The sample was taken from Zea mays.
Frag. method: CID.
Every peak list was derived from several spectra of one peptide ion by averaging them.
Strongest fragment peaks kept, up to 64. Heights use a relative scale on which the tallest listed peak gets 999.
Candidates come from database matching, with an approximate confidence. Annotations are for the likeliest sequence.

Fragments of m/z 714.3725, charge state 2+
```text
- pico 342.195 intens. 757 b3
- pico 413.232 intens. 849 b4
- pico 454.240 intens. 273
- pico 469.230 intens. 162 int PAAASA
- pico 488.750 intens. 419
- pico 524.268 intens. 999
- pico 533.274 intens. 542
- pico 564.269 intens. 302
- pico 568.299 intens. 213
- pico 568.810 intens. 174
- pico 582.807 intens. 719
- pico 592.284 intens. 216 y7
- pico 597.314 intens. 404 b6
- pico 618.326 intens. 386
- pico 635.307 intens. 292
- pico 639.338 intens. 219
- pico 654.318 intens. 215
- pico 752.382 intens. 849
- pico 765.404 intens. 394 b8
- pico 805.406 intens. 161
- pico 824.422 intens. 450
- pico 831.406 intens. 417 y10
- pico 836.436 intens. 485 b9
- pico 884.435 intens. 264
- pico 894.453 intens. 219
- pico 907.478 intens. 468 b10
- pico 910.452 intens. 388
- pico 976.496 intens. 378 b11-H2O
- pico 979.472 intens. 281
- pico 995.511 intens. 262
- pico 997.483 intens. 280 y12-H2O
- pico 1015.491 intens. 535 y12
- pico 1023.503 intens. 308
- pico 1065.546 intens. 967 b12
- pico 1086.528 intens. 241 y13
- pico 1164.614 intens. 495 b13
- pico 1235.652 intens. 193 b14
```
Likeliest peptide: LVEAPSPAAASAVASS, 0.99
Elemental formula: C61H102N16O23
Bonds covered: 9 of 15